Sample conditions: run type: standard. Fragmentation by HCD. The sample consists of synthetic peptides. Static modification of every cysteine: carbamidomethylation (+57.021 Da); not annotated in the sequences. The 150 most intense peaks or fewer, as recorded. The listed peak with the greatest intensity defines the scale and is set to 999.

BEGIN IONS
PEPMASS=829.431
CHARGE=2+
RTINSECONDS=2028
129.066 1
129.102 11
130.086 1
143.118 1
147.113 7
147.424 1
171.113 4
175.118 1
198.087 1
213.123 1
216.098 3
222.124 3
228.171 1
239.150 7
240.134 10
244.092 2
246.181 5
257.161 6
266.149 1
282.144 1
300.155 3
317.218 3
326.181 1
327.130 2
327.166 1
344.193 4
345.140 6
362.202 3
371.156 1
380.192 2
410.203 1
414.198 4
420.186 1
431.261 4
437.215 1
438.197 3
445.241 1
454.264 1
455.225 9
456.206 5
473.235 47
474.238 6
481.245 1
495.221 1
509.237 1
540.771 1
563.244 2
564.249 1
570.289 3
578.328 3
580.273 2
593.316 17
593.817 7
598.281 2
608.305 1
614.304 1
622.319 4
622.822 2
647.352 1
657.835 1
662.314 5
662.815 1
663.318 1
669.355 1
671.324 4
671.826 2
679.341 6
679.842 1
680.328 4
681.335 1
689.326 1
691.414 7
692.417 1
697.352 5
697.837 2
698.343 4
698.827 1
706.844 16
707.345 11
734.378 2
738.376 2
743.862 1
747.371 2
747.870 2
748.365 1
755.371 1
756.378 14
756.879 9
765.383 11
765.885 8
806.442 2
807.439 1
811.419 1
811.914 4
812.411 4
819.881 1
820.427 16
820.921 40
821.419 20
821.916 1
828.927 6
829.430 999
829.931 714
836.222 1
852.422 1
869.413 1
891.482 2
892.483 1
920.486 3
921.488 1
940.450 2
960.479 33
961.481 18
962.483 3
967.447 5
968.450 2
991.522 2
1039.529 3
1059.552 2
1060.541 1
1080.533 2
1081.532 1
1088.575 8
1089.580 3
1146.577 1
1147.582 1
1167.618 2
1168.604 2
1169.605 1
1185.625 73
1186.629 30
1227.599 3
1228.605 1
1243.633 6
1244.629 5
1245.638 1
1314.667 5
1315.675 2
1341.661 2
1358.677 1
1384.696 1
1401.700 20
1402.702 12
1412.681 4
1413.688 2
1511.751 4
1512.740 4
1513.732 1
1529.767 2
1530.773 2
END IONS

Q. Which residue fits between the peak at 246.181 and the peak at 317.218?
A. The spacing comes out at 71.037. That corresponds to alanine (A), residue mass 71.037.

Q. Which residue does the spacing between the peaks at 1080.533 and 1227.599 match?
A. The spacing comes out at 147.066. That corresponds to phenylalanine (F), residue mass 147.068.

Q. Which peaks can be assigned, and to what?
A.
| m/z | ion |
|---|---|
| 147.11 | y1 |
| 246.18 | y2 |
| 317.22 | y3 |
| 431.26 | y4 |
| 578.33 | y5 |
| 691.41 | y6 |
| 806.44 | y7 |
| 920.49 | y8 |
| 991.52 | y9 |
| 1088.58 | y10 |
| 1185.63 | y11 |
| 593.32 | y11++ |
| 1314.67 | y12 |
| 657.84 | y12++ |
| 1401.70 | y13 |
| 1529.77 | y14 |
| 765.38 | y14++ |
| 257.16 | b2 |
| 344.19 | b3 |
| 473.24 | b4 |
| 570.29 | b5 |
| 738.38 | b7 |
| 852.42 | b8 |
| 967.45 | b9 |
| 1080.53 | b10 |
| 540.77 | b10++ |
| 1227.60 | b11 |
| 614.30 | b11++ |
| 671.32 | b12++ |
| 1412.68 | b13 |
| 706.84 | b13++ |
| 1511.75 | b14 |
| 756.38 | b14++ |
| 129.10 | y1-H2O |
| 130.09 | y1-NH3 |
| 228.17 | y2-H2O |
| 1167.62 | y11-H2O |
| 1168.60 | y11-NH3 |
| 239.15 | b2-H2O |
| 240.13 | b2-NH3 |
| 326.18 | b3-H2O |
| 327.17 | b3-NH3 |
| 455.23 | b4-H2O |
| 456.21 | b4-NH3 |
| 662.31 | b12-H2O++ |
| 697.84 | b13-H2O++ |
| 747.37 | b14-H2O++ |
| 445.24 | a4 |
| 820.43 | precursor-H2O++ |
| 820.92 | precursor-NH3++ |
| 829.43 | precursor++ |
| 143.12 | int AV-CO |
| 171.11 | int AV |
| 198.09 | int QS-H2O |
| 216.10 | int QS |
| 266.15 | int PPA |
| 327.13 | int QSE-H2O |
| 345.14 | int QSE |
| 380.19 | int PPAN |
| 414.20 | int ANDL |
| 495.22 | int PPAND |
| 608.31 | int PPANDL |
| 474.24 | b4 isotope |
| 593.82 | y11++ isotope |
| 662.82 | b12-H2O++ isotope |
| 663.32 | b12-H2O++ 2nd isotope |
| 671.83 | b12++ isotope |
| 692.42 | y6 isotope |
| 707.35 | b13++ isotope |
| 747.87 | b14-H2O++ isotope |
| 748.37 | b14-H2O++ 2nd isotope |
| 756.88 | b14++ isotope |
| 765.89 | y14++ isotope |
| 807.44 | y7 isotope |
| 821.42 | precursor-NH3++ isotope |
| 821.92 | precursor-NH3++ 2nd isotope |
| 829.93 | precursor++ isotope |
| 921.49 | y8 isotope |
| 968.45 | b9 isotope |
| 1081.53 | b10 isotope |
| 1089.58 | y10 isotope |
| 1169.61 | y11-NH3 isotope |
| 1186.63 | y11 isotope |
| 1228.61 | b11 isotope |
| 1315.68 | y12 isotope |
| 1402.70 | y13 isotope |
| 1413.69 | b13 isotope |
| 1530.77 | y14 isotope |

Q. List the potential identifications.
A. KQSEPPANDLFNAVK - 99%

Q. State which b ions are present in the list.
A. b2, b3, b4, b5, b7, b8, b9, b10, b11, b12, b13 and b14.

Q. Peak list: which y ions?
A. y1, y2, y3, y4, y5, y6, y7, y8, y9, y10, y11, y12, y13 and y14.

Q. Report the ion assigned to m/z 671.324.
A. m/z 671.324 is b12++: the first 12 residues (KQSEPPANDLFN), charge 2+.